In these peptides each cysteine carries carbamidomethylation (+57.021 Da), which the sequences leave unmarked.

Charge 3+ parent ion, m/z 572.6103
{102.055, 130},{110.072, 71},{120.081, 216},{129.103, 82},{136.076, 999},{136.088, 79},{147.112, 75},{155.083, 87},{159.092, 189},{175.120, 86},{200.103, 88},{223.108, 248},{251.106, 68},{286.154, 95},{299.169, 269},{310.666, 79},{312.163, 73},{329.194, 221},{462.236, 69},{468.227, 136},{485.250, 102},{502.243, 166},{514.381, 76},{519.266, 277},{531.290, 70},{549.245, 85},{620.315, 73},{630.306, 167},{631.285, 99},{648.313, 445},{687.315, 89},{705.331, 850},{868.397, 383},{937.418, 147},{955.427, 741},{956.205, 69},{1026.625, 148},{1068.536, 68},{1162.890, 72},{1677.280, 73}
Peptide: QAVWYISYGEW(+3.99)GPR [0.90]
PTMs: oxidation to kynurenine on W11 | Monoisotopic mass: 1714.8104 Da | Mass error: -0.7 ppm | Backbone bonds with an ion: 10 of 13 | Measured neutral mass: 1714.809 Da
Fragment annotation:
- 102.055: imm(E)
- 136.076: imm(Y)
- 155.083: int(GP)
- 159.092: imm(W)
- 175.120: y1
- 200.103: b2
- 286.154: int(VW)
- 299.169: b3
- 312.163: y3-NH3
- 329.194: y3
- 468.227: b4-NH3
- 485.250: b4
- 502.243: y4-NH3
- 519.266: y4
- 620.315: a5
- 630.306: b5-H2O
- 631.285: b5-NH3
- 648.313: b5
- 687.315: y6-H2O
- 705.331: y6
- 868.397: y7
- 937.418: y8-H2O
- 955.427: y8

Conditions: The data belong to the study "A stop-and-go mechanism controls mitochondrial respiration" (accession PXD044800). The material is from Saccharomyces cerevisiae. Conditions of this sample: material: mitochondria. The protease used was trypsin. Spectra from Orbitrap Exploris 480.